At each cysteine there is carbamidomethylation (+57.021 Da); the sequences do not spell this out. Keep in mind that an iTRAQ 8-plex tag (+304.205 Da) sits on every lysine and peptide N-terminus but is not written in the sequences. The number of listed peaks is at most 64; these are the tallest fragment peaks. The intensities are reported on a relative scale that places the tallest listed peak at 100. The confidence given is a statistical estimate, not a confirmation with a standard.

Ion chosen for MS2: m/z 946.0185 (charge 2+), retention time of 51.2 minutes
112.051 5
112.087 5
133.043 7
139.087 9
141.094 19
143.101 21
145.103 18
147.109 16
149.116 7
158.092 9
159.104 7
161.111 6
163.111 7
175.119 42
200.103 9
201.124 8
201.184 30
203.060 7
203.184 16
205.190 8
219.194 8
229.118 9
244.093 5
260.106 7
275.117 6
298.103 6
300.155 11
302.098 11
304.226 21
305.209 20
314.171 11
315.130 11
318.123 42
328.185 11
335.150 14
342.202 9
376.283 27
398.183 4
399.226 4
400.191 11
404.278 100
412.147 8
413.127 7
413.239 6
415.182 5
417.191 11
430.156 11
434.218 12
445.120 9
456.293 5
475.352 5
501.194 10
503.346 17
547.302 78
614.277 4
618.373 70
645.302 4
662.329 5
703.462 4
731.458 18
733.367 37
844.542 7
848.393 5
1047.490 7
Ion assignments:
  175.119 y(1) +R
  335.150 y(2) +C
  434.218 y(3) +V
  547.302 y(4) +I
  662.329 y(5) +D
  733.367 y(6) +A
  848.393 y(7) +D
  1047.490 y(9) +AQ
  404.278 b(1) +V
  503.346 b(2) +V
  618.373 b(3) +D
  731.458 b(4) +L
  844.542 b(5) +L
  158.092 y(1)-NH3
  318.123 y(2)-NH3
  417.191 y(3)-NH3
  645.302 y(5)-NH3
  376.283 a(1)
  475.352 a(2)
  703.462 a(4)
  200.103 int. AQ
  201.124 int. DL-CO
  229.118 int. DL
  244.093 int. QD
  260.106 int. VC
  300.155 int. ADI
  302.098 int. DAD
  315.130 int. AQD
  328.185 int. VDL
  342.202 int. DLL
  399.226 int. ADIV
  413.239 int. DLLA
  415.182 int. DADI
  430.156 int. QDAD
  112.087 imm(R-NH3)
  133.043 imm(C(cam))
  305.209 intact tag
Potential peptides: {"VVDLLAQDADIVCR": "very high, 99%"}
Chemical formula: C74[13C]7H139N22[15N]O26S
Calculated monoisotopic mass: 1890.0188 Da
Error: +2.0 ppm
Explained intensity: 70%
Cleavages seen: 12 of 13
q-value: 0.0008
Precursor neutral mass: 1890.022 Da
Order taken from the database: A6-Q7

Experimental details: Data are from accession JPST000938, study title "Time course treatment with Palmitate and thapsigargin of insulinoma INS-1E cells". Source species: Rattus rattus. The peptides result from digestion with trypsin. Fragmentation: HCD; instrument: LTQ Orbitrap Velos.